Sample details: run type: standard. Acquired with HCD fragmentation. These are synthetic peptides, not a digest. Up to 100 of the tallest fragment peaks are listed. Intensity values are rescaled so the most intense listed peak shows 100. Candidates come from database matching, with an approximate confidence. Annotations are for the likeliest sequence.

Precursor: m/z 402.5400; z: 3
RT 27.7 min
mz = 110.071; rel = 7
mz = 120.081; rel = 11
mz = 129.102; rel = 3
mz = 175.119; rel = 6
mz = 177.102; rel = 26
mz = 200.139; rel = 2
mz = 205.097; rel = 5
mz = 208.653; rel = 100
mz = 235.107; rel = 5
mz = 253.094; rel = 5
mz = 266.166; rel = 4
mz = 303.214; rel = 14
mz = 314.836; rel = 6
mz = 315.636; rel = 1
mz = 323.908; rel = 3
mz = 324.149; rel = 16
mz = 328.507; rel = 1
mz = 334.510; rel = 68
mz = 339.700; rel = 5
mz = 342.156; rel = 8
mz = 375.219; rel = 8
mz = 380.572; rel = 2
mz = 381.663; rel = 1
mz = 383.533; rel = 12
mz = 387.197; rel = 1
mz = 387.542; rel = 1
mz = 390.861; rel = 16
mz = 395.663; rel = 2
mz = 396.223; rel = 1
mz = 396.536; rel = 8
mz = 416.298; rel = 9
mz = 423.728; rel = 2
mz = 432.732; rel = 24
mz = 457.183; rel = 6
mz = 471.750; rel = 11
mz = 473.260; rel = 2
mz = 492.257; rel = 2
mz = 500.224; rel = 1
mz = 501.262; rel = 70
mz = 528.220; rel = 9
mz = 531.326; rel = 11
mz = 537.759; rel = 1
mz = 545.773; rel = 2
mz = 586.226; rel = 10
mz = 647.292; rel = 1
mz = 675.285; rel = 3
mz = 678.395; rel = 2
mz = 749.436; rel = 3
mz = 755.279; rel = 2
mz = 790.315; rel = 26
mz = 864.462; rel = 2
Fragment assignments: 208.653 y3(2+) | 501.262 y8(2+) | 334.510 y8(3+) | 177.102 a2 | 790.315 b7 | 432.732 y7(2+) | 324.149 b3-H2O | 303.214 y2 | 383.533 y9(3+) | 531.326 y4 | 120.081 F immonium | 416.298 y3 | 528.220 b5 | 375.219 y6(2+) | 396.536 prec-H2O(3+) | 342.156 b3 | 110.071 H immonium | 175.119 y1 | 457.183 b4 | 205.097 b2 | 253.094 HD internal | 339.700 y5(2+) | 266.166 y4(2+) | 675.285 b6 | 749.436 y6 | 395.663 b7(2+) | 678.395 y5 | 864.462 y7 | 492.257 y8-H2O(2+) | 200.139 y3-NH3(2+) | 423.728 y7-H2O(2+) | 500.224 a5 | 647.292 a6
Peptide: GFHDAFDLKR - 0.99
Formula: C55H80N16O15; Calculated mass: 1204.5989 Da; Explained intensity: 87%; Order not shown by the fragments: none